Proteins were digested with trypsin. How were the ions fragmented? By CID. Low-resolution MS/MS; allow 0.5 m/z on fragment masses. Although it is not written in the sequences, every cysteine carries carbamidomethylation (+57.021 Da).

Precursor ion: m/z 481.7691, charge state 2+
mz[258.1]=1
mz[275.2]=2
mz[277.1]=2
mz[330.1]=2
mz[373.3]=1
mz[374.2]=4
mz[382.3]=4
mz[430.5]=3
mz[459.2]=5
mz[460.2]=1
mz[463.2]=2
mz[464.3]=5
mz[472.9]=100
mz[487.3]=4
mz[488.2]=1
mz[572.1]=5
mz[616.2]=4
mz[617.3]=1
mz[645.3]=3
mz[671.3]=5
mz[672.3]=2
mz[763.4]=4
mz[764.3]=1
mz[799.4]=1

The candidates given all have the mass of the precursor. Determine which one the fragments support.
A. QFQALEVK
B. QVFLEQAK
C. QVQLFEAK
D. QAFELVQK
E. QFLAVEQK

D (QAFELVQK). Matched b and y ions per candidate: 1 for A, 2 for B, 1 for C, 6 for D and 2 for E.

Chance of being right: 99%
Annotation: y2 = 275.2; b3-NH3 = 330.1; y3 = 374.2; y6++ = 382.3; b4-NH3 = 459.2; b4-NH3 isotope = 460.2; p-H2O++ = 472.9; y4 = 487.3; y4 isotope = 488.2; y5 = 616.2; y5 isotope = 617.3; b6-NH3 = 671.3; b6-NH3 isotope = 672.3; y6 = 763.4; y6 isotope = 764.3; b7-NH3 = 799.4